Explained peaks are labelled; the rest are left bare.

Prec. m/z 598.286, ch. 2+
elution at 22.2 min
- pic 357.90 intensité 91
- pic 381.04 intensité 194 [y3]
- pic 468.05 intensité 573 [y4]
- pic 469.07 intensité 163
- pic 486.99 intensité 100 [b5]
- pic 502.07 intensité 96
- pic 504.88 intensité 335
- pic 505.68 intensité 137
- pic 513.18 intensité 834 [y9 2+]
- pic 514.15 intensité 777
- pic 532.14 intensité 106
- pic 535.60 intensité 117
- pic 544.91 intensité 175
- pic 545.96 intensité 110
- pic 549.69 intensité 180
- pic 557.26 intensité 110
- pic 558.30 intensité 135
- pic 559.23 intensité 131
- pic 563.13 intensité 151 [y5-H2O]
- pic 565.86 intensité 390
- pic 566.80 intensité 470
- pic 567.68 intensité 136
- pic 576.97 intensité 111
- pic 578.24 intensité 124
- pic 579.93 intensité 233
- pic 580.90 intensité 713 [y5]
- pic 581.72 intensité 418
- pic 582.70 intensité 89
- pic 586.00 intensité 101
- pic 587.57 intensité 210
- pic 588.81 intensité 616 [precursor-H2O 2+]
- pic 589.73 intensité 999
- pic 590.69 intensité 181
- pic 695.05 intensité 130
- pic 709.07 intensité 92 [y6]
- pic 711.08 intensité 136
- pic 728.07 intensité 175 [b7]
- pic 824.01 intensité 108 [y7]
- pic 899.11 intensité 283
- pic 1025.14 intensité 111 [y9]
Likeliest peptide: GLSNDQISSM[+15.9949]K (confidence 99%)
Modifications: oxidation on M10
Matched intensity: 35%
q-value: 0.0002
Order not shown by the fragments: G1-L2, S3-N4, S9-K11

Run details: Digested with trypsin. Tandem mass spectra were obtained by CID. MS2 resolution: low (0.5 m/z tolerance).